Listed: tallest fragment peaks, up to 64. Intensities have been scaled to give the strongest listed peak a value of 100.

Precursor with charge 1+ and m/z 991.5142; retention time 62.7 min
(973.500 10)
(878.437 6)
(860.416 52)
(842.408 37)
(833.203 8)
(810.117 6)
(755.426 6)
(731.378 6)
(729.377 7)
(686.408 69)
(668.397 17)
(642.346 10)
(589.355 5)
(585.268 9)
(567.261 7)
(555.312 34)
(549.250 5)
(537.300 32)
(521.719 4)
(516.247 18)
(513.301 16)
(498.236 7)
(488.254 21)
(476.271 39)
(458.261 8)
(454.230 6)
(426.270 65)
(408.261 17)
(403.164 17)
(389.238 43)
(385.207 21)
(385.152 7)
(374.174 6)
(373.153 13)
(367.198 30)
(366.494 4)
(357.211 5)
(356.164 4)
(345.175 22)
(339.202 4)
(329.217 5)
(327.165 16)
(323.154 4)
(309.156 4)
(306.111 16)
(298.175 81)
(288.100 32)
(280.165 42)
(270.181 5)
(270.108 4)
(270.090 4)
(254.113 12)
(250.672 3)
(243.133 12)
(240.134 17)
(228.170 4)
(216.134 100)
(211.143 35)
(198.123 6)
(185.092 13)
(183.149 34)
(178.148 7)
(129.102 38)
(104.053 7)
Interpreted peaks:
389.24 → y3 +KEL
476.27 → y4 +S
589.36 → y5 +L
686.41 → y6 +P
306.11 → b3 +MSS
403.16 → b4 +P
516.25 → b5 +L
731.38 → b7 +SK
860.42 → b8 +E
243.13 → y2-H2O
458.26 → y4-H2O
668.40 → y6-H2O
755.43 → y7-H2O
385.15 → b4-H2O
498.24 → b5-H2O
585.27 → b6-H2O
842.41 → b8-H2O
488.25 → a5
973.50 → prec-H2O
280.17 → SPL-H2O internal
298.18 → SPL internal
327.17 → SKE-H2O internal
329.22 → LSK internal
345.18 → SKE internal
385.21 → SSPL internal
426.27 → PLSK internal
555.31 → PLSKE internal
104.05 → imm. M
ID: MSSPLSKEL
How sure: 99%
Calculated monoisotopic mass: 990.5056 Da; Precursor mass error: +1.4 ppm; Share of listed intensity explained: 57%; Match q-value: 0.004; Neutral mass: 990.507 Da; Order not shown by the fragments: M1-S3

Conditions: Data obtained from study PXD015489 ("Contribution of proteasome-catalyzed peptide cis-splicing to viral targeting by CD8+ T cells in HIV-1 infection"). Taxon: Homo sapiens. Prep note: protease digestion skipped. Acquisition was done on Orbitrap Fusion Lumos.